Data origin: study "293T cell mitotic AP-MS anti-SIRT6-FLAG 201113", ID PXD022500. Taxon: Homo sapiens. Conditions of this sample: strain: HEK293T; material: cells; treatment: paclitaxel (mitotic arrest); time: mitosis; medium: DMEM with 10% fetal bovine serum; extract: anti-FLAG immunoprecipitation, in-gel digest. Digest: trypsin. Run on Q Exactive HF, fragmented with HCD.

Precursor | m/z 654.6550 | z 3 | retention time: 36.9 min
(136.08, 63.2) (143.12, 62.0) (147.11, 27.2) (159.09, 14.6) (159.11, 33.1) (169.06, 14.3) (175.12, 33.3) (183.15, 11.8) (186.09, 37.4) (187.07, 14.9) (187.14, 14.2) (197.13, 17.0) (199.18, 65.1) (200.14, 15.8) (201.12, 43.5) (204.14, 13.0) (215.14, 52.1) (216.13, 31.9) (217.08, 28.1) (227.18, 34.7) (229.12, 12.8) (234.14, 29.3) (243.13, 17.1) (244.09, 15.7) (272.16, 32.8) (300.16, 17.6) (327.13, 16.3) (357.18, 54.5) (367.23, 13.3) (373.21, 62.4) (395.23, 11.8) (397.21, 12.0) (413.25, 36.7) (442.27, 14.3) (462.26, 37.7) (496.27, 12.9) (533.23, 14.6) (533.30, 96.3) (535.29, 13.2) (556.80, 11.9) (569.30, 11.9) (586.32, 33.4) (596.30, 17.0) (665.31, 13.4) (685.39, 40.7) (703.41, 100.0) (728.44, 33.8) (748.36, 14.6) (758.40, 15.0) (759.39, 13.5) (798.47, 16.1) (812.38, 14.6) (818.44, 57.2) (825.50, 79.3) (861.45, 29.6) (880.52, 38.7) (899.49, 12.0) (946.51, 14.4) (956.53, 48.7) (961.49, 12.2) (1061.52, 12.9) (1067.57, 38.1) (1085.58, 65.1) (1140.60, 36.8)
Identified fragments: 143.12 = a1 | 175.12 = y1 | 272.16 = a2 | 300.16 = b2 | 357.18 = b3 | 373.21 = internal LAST | 462.26 = y4 | 533.30 = y5 | 596.30 = b6-H2O | 703.41 = y7 | 812.38 = b8-H2O | 818.44 = y8 | 946.51 = y9 | 1061.52 = y10
Match: [+57.0215]-LEGLGSSEADQDGLASTVR, 40%; or LE[+57.0215]GLGSSEADQDGLASTVR, 15%; or LEGLGSSE[+57.0215]ADQDGLASTVR, 5%